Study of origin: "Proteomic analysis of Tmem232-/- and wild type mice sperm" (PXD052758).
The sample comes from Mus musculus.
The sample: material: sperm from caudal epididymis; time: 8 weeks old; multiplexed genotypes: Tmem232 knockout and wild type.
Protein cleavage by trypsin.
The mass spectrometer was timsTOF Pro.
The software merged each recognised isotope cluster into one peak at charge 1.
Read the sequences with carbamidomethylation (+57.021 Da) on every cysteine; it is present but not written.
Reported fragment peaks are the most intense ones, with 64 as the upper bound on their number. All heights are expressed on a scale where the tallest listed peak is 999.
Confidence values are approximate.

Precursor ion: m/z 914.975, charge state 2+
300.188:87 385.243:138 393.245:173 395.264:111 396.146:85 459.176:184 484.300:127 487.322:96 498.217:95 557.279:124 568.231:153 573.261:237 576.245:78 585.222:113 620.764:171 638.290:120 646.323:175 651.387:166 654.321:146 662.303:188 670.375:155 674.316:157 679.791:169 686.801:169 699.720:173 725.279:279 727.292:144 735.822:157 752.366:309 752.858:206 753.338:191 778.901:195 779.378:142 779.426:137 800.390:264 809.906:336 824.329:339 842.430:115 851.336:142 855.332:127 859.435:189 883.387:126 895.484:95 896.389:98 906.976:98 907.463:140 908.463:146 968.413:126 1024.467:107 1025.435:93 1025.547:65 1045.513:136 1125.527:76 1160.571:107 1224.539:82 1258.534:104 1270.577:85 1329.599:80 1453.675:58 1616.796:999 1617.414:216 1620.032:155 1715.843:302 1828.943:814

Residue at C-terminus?
Residue: lysine (K).

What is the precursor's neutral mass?
M = (m/z − 1.00728) × 2 = 1827.935 Da.

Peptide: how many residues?
Residues: 16.

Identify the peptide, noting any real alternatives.
IVISAGENHEEKEFVK
Assignment confidence: confident

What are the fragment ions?
| m/z | ion |
|---|---|
| 300.188 | internal-VIS |
| 393.245 | y3 |
| 395.264 | b4-H2O |
| 396.146 | internal-HEE |
| 484.300 | b5 |
| 654.321 | b12(2+) |
| 670.375 | b7 |
| 752.366 | y13(2+) |
| 779.426 | y6 |
| 800.390 | y14-NH3(2+) |
| 908.463 | y7 |
| 1045.513 | y8 |
| 1270.577 | y10-H2O |
| 1616.796 | y14 |
| 1715.843 | y15 |

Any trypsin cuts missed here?
1, C-terminal to K12.

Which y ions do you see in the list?
y3, y6, y7, y8, y13, y14 and y15.